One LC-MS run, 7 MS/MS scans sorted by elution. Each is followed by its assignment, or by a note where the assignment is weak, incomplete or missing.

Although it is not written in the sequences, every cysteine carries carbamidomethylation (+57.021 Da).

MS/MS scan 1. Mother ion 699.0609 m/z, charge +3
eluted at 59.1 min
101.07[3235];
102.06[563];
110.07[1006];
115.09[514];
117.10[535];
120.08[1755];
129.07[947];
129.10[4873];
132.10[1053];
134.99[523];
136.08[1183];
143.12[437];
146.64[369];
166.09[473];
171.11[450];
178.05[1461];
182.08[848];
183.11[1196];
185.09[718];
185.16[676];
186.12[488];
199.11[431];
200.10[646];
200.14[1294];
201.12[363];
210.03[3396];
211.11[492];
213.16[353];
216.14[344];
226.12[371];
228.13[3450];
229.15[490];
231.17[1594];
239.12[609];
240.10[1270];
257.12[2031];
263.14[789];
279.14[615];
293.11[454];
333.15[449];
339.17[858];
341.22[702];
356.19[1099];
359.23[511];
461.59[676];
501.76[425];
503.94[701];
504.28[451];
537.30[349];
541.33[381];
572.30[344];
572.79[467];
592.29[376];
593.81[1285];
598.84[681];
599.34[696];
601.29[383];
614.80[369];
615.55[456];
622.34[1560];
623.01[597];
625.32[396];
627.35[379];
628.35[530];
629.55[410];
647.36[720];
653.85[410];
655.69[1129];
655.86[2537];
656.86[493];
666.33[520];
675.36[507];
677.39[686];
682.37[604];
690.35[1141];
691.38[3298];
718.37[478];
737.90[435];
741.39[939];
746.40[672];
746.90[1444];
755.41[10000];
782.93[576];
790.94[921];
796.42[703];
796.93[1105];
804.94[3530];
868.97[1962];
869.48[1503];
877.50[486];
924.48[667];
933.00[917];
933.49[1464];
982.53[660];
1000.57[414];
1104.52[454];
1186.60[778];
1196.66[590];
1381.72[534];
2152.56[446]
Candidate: VQTKRVAAQVDGGAQVQQVL
Confidence: 99%
Molecular formula: C89H155N29O29
Fragment matches: imm(Q) (101.07) | y1 (132.10) | a2 (200.14) | b2-NH3 (211.11) | y2-H2O (213.16) | b2 (228.13) | y2 (231.17) | internal-GAQ (257.12) | y3-H2O (341.22) | internal-QVQ (356.19) | y3 (359.23) | b10^2+ (541.33) | b11^2+ (598.84) | b11^2+ iso1 (599.34) | b12^2+ (627.35) | b13-NH3^2+ (647.36) | b13^2+ (655.86) | b14-H2O^2+ (682.37) | b14^2+ (691.38) | b15-H2O^2+ (746.40) | b15-NH3^2+ (746.90) | b15^2+ (755.41) | b16-NH3^2+ (796.42) | b16-NH3^2+ iso1 (796.93) | b16^2+ (804.94) | b17^2+ (868.97) | b18-NH3^2+ (924.48) | b18^2+ (933.00) | b18^2+ iso1 (933.49) | b19^2+ (982.53) | b11 (1196.66)

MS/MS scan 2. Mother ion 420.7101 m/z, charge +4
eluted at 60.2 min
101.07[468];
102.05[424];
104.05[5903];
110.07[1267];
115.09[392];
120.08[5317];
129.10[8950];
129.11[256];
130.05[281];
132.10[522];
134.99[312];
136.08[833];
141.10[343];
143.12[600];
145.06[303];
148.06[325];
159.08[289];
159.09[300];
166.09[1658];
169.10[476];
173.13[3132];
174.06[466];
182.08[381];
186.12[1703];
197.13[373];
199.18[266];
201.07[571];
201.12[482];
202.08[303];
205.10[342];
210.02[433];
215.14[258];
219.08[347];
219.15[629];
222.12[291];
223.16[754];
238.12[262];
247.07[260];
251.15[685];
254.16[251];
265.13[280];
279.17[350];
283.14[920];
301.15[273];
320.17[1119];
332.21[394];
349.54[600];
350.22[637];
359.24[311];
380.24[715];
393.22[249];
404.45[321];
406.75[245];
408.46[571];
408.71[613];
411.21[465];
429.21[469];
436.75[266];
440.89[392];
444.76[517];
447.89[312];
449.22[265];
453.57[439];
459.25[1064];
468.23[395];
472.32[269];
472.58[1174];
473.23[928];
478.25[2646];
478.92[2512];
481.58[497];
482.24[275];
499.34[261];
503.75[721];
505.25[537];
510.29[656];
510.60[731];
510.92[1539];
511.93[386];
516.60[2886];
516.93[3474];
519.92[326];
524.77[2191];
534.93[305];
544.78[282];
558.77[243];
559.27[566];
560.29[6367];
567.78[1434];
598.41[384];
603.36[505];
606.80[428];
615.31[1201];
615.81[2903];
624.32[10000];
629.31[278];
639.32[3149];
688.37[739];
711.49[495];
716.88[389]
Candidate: MDGKQACERMIRAL picked at isotope +1
Confidence: 99%
Molecular formula: C67H119N23O21S3
Fragment matches: imm(Q) (101.07) | imm(E) (102.05) | imm(M) (104.05) | imm(R) (129.11) | y1 (132.10) | a2 (219.08) | b2 (247.07) | y3 (359.24) | y6^2+ (380.24) | internal-DGKQ (429.21) | y7^2+ (444.76) | y11^3+ (459.25) | y4 (472.32) | y12^3+ (478.25) | y13^3+ (516.60) | y13^3+ iso1 (516.93) | y8^2+ (524.77) | y9^2+ (560.29) | y5 (603.36) | y10-H2O^2+ (615.31) | y10-NH3^2+ (615.81) | y10^2+ (624.32) | y11^2+ (688.37) | y12^2+ (716.88)

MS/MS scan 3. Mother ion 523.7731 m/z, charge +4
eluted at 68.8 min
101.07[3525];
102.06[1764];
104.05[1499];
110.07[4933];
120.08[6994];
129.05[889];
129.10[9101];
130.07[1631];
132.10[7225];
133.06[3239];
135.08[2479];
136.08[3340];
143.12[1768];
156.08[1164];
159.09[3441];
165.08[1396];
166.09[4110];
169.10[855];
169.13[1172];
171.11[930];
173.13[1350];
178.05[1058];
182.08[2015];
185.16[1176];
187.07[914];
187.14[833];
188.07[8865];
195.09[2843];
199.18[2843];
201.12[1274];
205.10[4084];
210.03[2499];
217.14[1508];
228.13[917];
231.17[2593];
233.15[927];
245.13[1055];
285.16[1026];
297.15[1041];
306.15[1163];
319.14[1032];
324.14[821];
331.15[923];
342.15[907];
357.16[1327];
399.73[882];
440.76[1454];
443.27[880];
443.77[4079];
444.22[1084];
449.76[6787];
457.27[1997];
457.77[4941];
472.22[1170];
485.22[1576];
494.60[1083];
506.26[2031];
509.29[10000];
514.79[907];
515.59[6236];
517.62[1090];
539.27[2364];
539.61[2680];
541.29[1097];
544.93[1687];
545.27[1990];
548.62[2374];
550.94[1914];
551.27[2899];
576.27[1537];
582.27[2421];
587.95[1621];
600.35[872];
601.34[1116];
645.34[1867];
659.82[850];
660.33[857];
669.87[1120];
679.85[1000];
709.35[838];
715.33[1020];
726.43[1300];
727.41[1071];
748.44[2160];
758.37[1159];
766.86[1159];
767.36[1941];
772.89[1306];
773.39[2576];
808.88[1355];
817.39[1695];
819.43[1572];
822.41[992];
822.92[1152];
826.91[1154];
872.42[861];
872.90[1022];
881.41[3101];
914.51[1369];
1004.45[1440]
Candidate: GHVEHTSQGAKWVDTQVVL picked at isotope +1
Confidence: 99%
Molecular formula: C92H143N27O29
Fragment matches: imm(Q) (101.07) | imm(E) (102.06) | imm(H) (110.07) | y1 (132.10) | imm(W) (159.09) | b2 (195.09) | y2 (231.17) | b6^2+ (331.15) | b15^3+ (545.27) | b16^3+ (587.95) | b12^2+ (659.82) | b13^2+ (709.35) | b14^2+ (766.86) | b14^2+ iso1 (767.36) | b15-NH3^2+ (808.88) | b15^2+ (817.39) | b16-H2O^2+ (872.42) | b16-NH3^2+ (872.90) | b16^2+ (881.41) | b10 (1004.45)

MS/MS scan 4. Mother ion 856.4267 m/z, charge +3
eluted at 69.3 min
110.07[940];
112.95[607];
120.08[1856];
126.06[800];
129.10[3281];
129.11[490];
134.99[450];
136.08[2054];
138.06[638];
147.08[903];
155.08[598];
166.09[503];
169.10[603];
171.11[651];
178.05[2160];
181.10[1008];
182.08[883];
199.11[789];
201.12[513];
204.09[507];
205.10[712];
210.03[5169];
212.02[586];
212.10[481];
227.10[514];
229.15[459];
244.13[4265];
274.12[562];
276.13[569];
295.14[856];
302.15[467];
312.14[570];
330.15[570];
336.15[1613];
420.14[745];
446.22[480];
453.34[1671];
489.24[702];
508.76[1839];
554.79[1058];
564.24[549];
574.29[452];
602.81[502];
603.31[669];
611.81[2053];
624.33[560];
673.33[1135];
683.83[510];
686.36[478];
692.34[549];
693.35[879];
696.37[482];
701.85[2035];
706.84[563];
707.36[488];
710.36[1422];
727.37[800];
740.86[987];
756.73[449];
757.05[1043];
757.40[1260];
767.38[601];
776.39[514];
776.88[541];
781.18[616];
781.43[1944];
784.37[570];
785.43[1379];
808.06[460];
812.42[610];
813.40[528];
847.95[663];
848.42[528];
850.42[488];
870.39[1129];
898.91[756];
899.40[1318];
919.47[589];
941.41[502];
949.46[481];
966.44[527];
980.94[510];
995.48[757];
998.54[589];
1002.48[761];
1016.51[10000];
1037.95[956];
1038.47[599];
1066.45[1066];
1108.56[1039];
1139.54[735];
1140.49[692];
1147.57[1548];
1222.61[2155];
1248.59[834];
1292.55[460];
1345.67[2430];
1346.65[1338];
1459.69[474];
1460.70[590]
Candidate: KQHSQTPSTLNPTMPASERTVAW
Confidence: 99%
Molecular formula: C110H175N33O36S
Fragment matches: imm(H) (110.07) | b2-H2O^2+ (120.08) | y1 (205.10) | y2 (276.13) | internal-PTM-H2O (312.14) | internal-PTM (330.15) | b9-H2O^2+ (489.24) | y9^2+ (508.76) | b10^2+ (554.79) | y10^2+ (574.29) | b11-H2O^2+ (602.81) | b11-NH3^2+ (603.31) | b11^2+ (611.81) | y12^2+ (673.33) | b6-H2O (692.34) | b13-H2O^2+ (701.85) | b6 (710.36) | b14-H2O^2+ (767.38) | b14^2+ (776.39) | b14^2+ iso1 (776.88) | y7 (848.42) | prec-H2O^3+ (850.42) | y8 (919.47) | b9 (995.48) | y9 (1016.51) | b10 (1108.56) | y10 (1147.57) | b11 (1222.61) | y11 (1248.59) | y12 (1345.67) | y13 (1459.69) | y13 iso1 (1460.70)

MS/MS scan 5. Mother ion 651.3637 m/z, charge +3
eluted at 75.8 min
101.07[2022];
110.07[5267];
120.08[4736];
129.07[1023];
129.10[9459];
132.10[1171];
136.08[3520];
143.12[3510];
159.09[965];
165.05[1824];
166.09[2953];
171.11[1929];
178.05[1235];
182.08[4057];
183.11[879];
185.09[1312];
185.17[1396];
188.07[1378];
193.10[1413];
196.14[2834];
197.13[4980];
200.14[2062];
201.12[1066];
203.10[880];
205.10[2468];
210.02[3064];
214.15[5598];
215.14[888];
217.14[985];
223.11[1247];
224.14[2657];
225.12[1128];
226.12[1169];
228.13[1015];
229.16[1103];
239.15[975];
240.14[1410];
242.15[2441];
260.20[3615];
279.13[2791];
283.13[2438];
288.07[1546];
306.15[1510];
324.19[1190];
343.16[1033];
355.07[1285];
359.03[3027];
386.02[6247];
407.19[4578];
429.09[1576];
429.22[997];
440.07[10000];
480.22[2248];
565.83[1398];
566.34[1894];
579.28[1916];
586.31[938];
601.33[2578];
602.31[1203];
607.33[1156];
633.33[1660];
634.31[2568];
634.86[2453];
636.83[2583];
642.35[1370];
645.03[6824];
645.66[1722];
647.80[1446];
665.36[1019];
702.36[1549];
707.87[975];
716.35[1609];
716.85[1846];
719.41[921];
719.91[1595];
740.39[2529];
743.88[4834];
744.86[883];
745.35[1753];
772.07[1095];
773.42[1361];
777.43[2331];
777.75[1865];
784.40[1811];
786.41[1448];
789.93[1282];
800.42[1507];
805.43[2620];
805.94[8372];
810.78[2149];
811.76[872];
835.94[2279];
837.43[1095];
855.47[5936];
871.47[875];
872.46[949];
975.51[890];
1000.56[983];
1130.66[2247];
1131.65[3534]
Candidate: QLVGDAVHPQFKEIQKL picked at isotope +2
Confidence: 50%
Could also be: QLVGDAVHPQFKEIQ[Deamidated]KL picked at isotope +1 20%; QLVGDAVHPQ[Deamidated]FKEIQKL picked at isotope +1 10%
Either deamidation, or the instrument picked a heavier isotope.
Fragment matches (best match): a1 (101.07) | imm(H) (110.07) | imm(F) (120.08) | y1 (132.10) | a2 (214.15) | b2-H2O (224.14) | b2-NH3 (225.12) | b2 (242.15) | y2 (260.20) | b3-NH3 (324.19) | internal-VGDA (343.16) | y9^2+ (565.83) | y9^2+ iso1 (566.34) | prec-NH3^3+ (645.03) | b7-H2O (665.36) | y12^2+ (719.41) | y12^2+ iso1 (719.91) | y14^2+ (805.43) | y14^2+ iso1 (805.94) | b15-NH3^2+ (837.43) | y9 (1130.66)

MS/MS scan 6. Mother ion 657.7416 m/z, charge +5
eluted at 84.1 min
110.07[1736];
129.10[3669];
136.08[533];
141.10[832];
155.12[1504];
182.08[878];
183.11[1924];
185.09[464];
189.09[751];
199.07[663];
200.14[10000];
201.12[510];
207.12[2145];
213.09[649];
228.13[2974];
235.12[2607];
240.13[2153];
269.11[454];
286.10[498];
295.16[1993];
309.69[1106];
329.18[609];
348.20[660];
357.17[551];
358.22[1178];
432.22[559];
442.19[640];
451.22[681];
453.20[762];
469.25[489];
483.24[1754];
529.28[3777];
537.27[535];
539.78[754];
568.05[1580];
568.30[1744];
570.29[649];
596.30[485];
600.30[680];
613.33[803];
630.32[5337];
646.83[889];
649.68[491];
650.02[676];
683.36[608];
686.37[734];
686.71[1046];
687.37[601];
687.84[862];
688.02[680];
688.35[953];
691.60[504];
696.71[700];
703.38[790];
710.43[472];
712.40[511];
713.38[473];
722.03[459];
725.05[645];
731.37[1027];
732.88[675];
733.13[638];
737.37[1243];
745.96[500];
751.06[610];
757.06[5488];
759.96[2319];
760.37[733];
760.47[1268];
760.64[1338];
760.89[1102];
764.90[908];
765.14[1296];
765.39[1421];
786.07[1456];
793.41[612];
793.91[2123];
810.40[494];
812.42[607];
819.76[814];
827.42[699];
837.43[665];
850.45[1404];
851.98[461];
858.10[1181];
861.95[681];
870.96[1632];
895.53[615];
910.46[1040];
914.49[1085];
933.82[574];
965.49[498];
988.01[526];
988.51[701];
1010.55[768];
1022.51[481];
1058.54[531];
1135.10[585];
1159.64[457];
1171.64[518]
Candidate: NLEKAGVDTSPDTQKILVDSREATSVPHIY picked at isotope +1
Confidence: 99%
Molecular formula: C142H231N39O50
Fragment matches: imm(H) (110.07) | imm(Y) (136.08) | y1 (182.08) | internal-SP (185.09) | internal-TS (189.09) | a2 (200.14) | internal-PH-CO (207.12) | internal-PD (213.09) | b2 (228.13) | internal-PH (235.12) | y2 (295.16) | a3 (329.18) | internal-PHI (348.20) | b3 (357.17) | y3 (432.22) | internal-PDTQ (442.19) | y4 (529.28) | internal-PDTQK (570.29) | b6-NH3 (596.30) | b6 (613.33) | y11^2+ (630.32) | y18^3+ (686.37) | y18^3+ iso1 (686.71) | y12^2+ (687.84) | b7 (712.40) | y13^2+ (737.37) | y20^3+ (757.06) | y21^3+ (786.07) | y14^2+ (793.91) | b8-NH3 (810.40) | y22^3+ (819.76) | b8 (827.42) | y15^2+ (850.45) | y23^3+ (858.10) | b9-H2O (910.46) | y26^3+ (933.82) | y20^2+ (1135.10)

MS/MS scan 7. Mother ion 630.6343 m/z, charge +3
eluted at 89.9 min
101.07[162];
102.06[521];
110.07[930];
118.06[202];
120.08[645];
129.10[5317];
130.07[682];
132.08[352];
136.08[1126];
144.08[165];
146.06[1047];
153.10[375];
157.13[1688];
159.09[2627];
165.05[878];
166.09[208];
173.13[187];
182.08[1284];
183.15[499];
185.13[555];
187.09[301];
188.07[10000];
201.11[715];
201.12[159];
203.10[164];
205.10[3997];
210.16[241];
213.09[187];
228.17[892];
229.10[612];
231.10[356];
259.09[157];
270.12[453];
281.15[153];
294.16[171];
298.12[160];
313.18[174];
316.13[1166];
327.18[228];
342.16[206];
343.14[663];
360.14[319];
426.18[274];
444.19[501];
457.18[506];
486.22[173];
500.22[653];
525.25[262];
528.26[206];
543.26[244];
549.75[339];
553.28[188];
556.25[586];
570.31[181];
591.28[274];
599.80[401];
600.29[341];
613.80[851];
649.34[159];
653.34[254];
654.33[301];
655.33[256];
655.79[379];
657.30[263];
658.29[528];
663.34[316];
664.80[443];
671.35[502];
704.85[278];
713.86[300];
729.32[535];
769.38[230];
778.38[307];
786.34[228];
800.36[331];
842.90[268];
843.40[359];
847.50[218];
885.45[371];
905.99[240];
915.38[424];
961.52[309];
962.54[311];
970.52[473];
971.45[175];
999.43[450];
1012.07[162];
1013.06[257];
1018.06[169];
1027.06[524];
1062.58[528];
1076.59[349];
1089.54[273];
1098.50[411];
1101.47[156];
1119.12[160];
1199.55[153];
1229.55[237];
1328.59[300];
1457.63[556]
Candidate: KVPMNTVDFGHVTEEW picked at isotope +1
Confidence: 99%
Molecular formula: C85H125N21O26S
Fragment matches: imm(E) (102.06) | imm(H) (110.07) | imm(F) (120.08) | imm(W) (159.09) | y1-H2O (187.09) | y1 (205.10) | b2-H2O (210.16) | b2 (228.17) | internal-GHV (294.16) | y2-H2O (316.13) | b6-H2O^2+ (327.18) | internal-PMN (343.14) | internal-TEE (360.14) | internal-PMNT (444.19) | internal-DFGH (457.18) | internal-PMNTV (543.26) | b5-NH3 (553.28) | b5 (570.31) | b11^2+ (613.80) | internal-PMNTVD (658.29) | b12^2+ (663.34) | b6 (671.35) | b13-H2O^2+ (704.85) | b13^2+ (713.86) | b14-H2O^2+ (769.38) | b14^2+ (778.38) | y6 (800.36) | b15^2+ (842.90) | b15^2+ iso1 (843.40) | b8 (885.45) | b10 (1089.54) | y9-H2O (1101.47)

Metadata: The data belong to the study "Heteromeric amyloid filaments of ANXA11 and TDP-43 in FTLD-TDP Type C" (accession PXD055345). The sample comes from Homo sapiens. Sample conditions: material: prefrontal cortex, sarkosyl-insoluble filament extract; clinical group: FTLD-TDP type C; extract: sarkosyl-insoluble, chymotrypsin digest; fraction: 4. Proteins were digested with chymotrypsin. Data were collected with HCD fragmentation on Q Exactive Plus.